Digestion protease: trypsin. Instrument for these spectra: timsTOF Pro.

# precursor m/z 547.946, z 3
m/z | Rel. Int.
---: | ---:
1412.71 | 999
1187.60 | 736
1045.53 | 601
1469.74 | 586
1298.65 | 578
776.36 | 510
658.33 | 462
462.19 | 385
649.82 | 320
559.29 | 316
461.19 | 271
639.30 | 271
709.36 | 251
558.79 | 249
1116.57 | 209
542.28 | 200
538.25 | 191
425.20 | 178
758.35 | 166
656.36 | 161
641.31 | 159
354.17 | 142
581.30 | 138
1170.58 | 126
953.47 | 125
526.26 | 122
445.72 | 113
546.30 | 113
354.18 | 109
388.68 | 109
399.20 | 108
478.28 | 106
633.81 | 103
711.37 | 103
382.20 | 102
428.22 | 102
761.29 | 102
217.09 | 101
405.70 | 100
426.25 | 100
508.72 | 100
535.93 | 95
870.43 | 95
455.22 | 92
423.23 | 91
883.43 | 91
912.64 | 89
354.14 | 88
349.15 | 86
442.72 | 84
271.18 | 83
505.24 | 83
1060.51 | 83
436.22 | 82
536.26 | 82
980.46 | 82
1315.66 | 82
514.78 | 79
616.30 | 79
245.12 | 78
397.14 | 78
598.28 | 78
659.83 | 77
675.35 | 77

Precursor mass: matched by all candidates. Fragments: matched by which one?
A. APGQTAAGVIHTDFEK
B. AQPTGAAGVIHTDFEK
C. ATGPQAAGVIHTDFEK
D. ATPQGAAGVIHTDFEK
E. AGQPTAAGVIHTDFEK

Final answer: C, ATGPQAAGVIHTDFEK. Number of matched b and y ions: 12 for A, 11 for B, 15 for C, 12 for D and 12 for E.

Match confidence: 0.99
Matched peaks: 423.23 (y(3)), 538.25 (y(4)), 639.30 (y(5)), 776.36 (y(6)), 388.68 (y(6)^2), 1045.53 (y(9)), 1116.57 (y(10)), 558.79 (y(10)^2), 1187.60 (y(11)), 1315.66 (y(12)), 658.33 (y(12)^2), 1412.71 (y(13)), 1469.74 (y(14)), 455.22 (b(5)), 526.26 (b(6)), 758.35 (y(6)-18), 436.22 (y(7)-18^2), 1170.58 (y(11)-17), 1298.65 (y(12)-17), 649.82 (y(12)-17^2), 542.28 (precursor-17^3), 354.14 (int. HTD), 354.18 (int. GPQA), 559.29 (y(10)^2 M+1)